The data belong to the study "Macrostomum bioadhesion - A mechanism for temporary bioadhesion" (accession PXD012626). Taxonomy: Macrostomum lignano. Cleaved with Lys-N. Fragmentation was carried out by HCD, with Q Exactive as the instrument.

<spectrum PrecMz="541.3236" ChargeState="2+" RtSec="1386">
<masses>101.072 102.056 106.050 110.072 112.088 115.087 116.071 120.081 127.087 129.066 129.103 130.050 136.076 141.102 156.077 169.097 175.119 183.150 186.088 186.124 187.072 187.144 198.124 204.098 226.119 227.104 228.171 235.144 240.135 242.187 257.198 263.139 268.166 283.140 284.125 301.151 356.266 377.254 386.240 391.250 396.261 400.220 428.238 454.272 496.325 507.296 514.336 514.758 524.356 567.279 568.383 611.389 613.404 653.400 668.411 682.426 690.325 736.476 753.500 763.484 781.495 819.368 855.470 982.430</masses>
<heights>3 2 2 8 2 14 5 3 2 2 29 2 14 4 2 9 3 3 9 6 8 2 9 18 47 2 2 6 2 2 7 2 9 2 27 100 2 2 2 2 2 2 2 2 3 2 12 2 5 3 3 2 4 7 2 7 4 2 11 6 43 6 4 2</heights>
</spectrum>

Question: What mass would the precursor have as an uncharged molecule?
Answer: It comes to 1080.633 Da, via (m/z − 1.00728) × 2.

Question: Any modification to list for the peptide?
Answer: No, none to report.

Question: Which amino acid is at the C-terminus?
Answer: That is glycine (G).

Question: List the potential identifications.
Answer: KKGSLPAVPQG
Assignment confidence: 99%
Close rivals: n/a

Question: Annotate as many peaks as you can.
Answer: immonium Q 101.072; int(PA-CO) 141.102; int(PA) 169.097; y(2)-H2O 186.088; int(KG) 186.124; y(2)-NH3 187.072; int(PQ-CO) 198.124; y(2) 204.098; int(PQ) 226.119; b(2) 257.198; int(PAV) 268.166; y(3)-H2O 283.140; y(3)-NH3 284.125; y(3) 301.151; int(KGSL) 386.240; b(8)²⁺ 391.250; y(4) 400.220; b(5)-H2O 496.325; b(5) 514.336; b(6) 611.389; b(7) 682.426; a(8) 753.500; b(8)-H2O 763.484; b(8) 781.495

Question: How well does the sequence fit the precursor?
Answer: The calculated m/z equals 541.3218; accordingly, the error equals +3.2 ppm.

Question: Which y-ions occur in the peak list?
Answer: y2, y3 and y4.